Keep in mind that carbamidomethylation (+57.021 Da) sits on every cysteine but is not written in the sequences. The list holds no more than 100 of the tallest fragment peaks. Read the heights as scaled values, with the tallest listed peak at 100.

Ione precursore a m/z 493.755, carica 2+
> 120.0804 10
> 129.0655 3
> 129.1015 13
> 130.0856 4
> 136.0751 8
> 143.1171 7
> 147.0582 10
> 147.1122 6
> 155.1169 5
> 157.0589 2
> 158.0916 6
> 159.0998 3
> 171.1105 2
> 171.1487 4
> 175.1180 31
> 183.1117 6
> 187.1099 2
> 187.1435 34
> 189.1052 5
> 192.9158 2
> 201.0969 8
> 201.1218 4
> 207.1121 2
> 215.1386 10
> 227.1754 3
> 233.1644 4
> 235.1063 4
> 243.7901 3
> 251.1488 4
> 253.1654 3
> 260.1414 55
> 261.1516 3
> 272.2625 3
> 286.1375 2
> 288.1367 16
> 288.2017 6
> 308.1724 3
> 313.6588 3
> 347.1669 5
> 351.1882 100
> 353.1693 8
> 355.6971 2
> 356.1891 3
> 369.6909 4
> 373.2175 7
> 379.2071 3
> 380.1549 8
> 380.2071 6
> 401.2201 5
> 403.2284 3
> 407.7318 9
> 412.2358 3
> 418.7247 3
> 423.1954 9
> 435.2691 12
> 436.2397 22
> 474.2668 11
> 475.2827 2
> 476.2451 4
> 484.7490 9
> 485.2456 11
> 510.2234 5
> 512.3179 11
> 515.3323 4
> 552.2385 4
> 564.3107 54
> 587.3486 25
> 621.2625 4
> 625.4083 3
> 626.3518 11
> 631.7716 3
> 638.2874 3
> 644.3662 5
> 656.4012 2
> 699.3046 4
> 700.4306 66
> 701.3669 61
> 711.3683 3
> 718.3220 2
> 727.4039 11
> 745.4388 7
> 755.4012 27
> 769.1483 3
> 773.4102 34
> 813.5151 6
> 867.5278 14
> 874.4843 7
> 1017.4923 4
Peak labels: 175.1180 -> y1, 288.2017 -> y2, 435.2691 -> y3, 564.3107 -> y4, 701.3669 -> y5, 351.1882 -> y5²⁺, 407.7318 -> y6²⁺, 436.2397 -> y7²⁺, 286.1375 -> b3, 423.1954 -> b4, 552.2385 -> b5, 699.3046 -> b6, 158.0916 -> y1-NH3, 484.7490 -> prec-H2O²⁺, 485.2456 -> prec-NH3²⁺, 308.1724 -> GIH internal, 120.0804 -> immonium F
Best match: DGIHEFLR, firm
PTMs: none
Chemical formula: C44H67N13O13
Calculated mass: 985.4981 Da
Matched intensity: 38%
Bonds covered: 7 of 7
Protein's organism: Caenorhabditis elegans
Measured neutral mass: 985.495 Da

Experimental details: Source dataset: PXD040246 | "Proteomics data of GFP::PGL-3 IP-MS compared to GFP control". The analysed material came from Caenorhabditis elegans. Recorded for this sample: material: embryos; treatment: heat stress (26 °C); extract: GFP-Trap immunoprecipitation. The digest was prepared with trypsin. Instrument: Orbitrap Exploris 480 (fragmentation by HCD).